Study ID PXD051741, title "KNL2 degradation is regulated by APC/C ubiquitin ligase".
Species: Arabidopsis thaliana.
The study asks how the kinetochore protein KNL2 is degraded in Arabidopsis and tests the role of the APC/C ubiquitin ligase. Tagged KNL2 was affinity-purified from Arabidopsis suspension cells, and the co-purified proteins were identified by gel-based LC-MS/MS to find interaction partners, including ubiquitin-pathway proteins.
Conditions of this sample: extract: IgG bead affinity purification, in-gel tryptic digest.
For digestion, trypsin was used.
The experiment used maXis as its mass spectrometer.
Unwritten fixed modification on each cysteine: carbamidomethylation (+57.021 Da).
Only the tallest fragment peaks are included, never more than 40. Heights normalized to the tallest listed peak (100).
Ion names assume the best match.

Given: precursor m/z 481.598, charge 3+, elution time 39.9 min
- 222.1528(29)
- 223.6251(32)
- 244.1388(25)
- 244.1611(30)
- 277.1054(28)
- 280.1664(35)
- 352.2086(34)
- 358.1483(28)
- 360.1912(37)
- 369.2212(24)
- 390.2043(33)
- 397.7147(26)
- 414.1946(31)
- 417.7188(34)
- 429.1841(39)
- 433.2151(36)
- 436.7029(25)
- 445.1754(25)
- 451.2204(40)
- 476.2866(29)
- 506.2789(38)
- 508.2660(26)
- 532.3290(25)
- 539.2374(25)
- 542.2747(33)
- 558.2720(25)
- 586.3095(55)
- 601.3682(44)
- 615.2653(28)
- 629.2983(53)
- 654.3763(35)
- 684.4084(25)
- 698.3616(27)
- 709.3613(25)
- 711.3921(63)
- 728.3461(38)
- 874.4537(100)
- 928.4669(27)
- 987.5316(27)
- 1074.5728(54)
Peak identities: y5 (654.3763), y6 (711.3921), y7 (874.4537), y8 (987.5316), y9 (1074.5728), y10++ (586.3095), a3 (244.1611), internal YGH (358.1483), internal YGHA (429.1841), internal HAWI (508.2660)
Proposed peptide: SLAPSIYGHAWIK (almost certain)
Mods: none
Formula: C69H103N17O17
Calculated mass: 1441.7718 Da
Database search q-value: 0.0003